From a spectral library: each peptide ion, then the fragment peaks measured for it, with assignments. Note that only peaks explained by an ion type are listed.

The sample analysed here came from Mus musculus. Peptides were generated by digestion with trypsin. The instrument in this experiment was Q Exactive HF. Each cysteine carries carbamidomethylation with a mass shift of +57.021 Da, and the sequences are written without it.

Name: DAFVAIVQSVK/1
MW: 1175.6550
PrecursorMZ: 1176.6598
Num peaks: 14
101.071 11 Imm-Q
120.081 43 Imm-F
187.071 8 b2
216.098 13 internal QS
228.133 9 internal VQ
284.198 9 internal VAI
318.180 15 internal AFV
333.211 10 y3
334.138 52 b3
433.207 41 b4
476.248 10 a5
504.247 100 b5
560.346 12 y5
617.329 17 b6
Certainty: 0.99

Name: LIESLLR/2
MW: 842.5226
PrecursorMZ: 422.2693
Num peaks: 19
158.092 9 y1-17
173.128 8 internal SL-28
175.119 43 y1
183.113 3 internal SL-18
199.180 62 a2
201.124 6 internal SL
217.082 5 internal ES
227.176 11 b2
271.177 13 y2-17
288.203 5 y2
312.156 3 internal IES-18
330.166 18 internal IES
384.260 7 y3-17
401.287 64 y3
488.320 4 y4
600.338 4 y5-17
617.362 100 y5
712.437 8 y6-18
730.445 24 y6
Certainty: 0.98

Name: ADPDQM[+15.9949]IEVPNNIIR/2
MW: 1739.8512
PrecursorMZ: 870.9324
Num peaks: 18
101.071 7 Imm-Q
175.120 14 y1
185.092 3 internal DP-28
212.103 3 internal PN
213.087 15 internal DP
243.134 2 internal IE
244.092 3 internal DQ
288.204 3 y2
326.144 4 internal PNN
341.145 23 internal PDQ
401.290 2 y3
439.228 4 internal PNNI
488.181 11 internal PDQM[+15.9949]
709.404 4 y6-17
726.426 100 y6
825.491 38 y7
954.539 52 y8
1067.612 32 y9
Certainty: 0.99

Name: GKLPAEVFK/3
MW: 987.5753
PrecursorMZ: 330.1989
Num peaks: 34
102.055 17 Imm-E
120.081 98 Imm-F
129.102 100 y1-18
130.087 53 y1-17
141.102 11 b3-18^2+
147.113 69 y1
169.097 12 b2-17
173.093 2 internal AE-28
183.150 6 internal LP-28
186.124 35 b2
201.088 9 internal AE
201.123 17 internal EV-28
211.108 3 internal EV-18
211.145 5 internal LP
219.150 16 internal VF-28
229.120 7 internal EV
247.145 2 internal VF
276.171 11 y2-18
277.155 2 y2-17
281.197 65 b3-18
294.181 62 y2
298.141 9 internal PAE
299.208 44 b3
337.185 7 y6-17^2+
339.239 3 internal KLP
368.267 17 a4
378.250 2 b4-18
393.250 13 y3
396.262 19 b4
449.291 5 b5-18
467.299 6 b5
504.283 16 y4-18
522.291 4 y4
593.331 4 y5
Certainty: 0.99